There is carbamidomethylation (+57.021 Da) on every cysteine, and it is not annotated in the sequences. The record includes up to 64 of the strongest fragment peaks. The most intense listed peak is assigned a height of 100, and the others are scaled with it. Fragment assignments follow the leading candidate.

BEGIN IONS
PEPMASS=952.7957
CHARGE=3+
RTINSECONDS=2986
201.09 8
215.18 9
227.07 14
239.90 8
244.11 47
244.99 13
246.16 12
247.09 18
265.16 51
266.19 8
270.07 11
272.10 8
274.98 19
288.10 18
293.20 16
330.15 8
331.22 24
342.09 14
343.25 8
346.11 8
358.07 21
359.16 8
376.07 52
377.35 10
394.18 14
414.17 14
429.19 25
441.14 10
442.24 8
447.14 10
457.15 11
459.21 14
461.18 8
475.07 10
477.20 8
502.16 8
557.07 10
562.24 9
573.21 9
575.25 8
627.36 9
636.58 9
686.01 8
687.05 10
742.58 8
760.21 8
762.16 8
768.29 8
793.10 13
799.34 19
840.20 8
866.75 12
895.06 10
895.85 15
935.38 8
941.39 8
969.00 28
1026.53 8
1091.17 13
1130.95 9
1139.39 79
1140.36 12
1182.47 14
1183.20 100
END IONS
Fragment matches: 244.11 y2, 265.16 a2, 293.20 b2, 331.22 y3, 376.07 b3-H2O, 394.18 b3, 459.21 y4, 461.18 b8++, 562.24 b5-H2O, 742.58 y13++, 793.10 y14++, 799.34 y7, 866.75 y15++, 895.06 y16++, 1139.39 y20++, 1182.47 y21++
Putative peptide: EYTVSPEDFGFTNGRLEDLQVQSPK (very strong, 99%)
PTMs: none; Theoretical neutral mass: 2855.3614 Da; Precursor mass error: +1.4 ppm; Matched intensity: 38%; Protein match: Anthranilate phosphoribosyltransferase (trpD, P03947); Position in protein: 243-267; Order taken from the database: E1-Y2, P6-D8, N13-D18, L19-V21, P24-K25

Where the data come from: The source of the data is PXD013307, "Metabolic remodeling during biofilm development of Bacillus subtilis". The specimen is from Bacillus subtilis subsp. subtilis NCIB 3610 = ATCC 6051 = DSM 10. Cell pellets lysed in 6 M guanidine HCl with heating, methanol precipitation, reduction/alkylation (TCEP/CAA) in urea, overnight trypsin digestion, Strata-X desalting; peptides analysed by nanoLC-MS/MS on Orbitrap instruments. Cleavage enzyme: trypsin. Peptide fragmentation: HCD. Low-resolution MS/MS; allow 0.5 m/z on fragment masses.